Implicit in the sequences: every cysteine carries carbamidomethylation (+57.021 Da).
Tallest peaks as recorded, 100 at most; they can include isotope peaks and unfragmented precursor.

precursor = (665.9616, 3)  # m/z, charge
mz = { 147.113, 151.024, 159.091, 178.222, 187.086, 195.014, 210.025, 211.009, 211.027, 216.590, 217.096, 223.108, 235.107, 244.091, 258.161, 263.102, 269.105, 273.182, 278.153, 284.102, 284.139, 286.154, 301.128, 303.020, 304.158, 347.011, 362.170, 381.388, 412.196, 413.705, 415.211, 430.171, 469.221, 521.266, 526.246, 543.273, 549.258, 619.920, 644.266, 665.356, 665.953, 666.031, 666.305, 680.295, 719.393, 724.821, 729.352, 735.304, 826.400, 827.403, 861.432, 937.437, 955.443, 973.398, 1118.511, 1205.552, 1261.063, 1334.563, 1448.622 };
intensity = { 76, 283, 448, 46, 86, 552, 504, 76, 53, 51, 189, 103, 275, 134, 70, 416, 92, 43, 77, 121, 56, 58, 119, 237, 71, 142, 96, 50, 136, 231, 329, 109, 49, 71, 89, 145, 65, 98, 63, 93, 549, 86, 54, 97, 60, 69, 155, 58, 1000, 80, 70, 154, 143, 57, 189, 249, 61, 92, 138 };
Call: FDVWNESYEPWQHMK
P(correct): 99%
Calculated mass: 1994.8621 Da; Error: +0.4 ppm; Share of listed intensity explained: 58%
Fragment ions: 826.400 is y6; 159.091 is imm W; 263.102 is b2; 415.211 is y3; 235.107 is a2; 1205.552 is y9; 413.705 is y6^2+; 1118.511 is y8; 729.352 is y5; 937.437 is y7-H2O; 543.273 is y4; 955.443 is y7; 1448.622 is y11; 412.196 is internal-PWQ; 244.091 is internal-NE; 301.128 is internal-WN; 430.171 is internal-WNE; 680.295 is internal-PWQHM; 362.170 is b3; 1334.563 is y10; 269.105 is internal-HM; 526.246 is y4-NH3; 827.403 is y6 13C; 278.153 is y2; 147.113 is y1; 258.161 is internal-VW-CO; 724.821 is y11^2+; 549.258 is internal-PWQH; 286.154 is internal-VW; 284.139 is internal-PW; 469.221 is y7-H2O^2+

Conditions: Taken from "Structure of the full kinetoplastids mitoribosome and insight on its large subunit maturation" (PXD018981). The study's record names Leishmania tarentolae and Trypanosoma cruzi cruzi. The digestion used trypsin. Instrument | Q Exactive.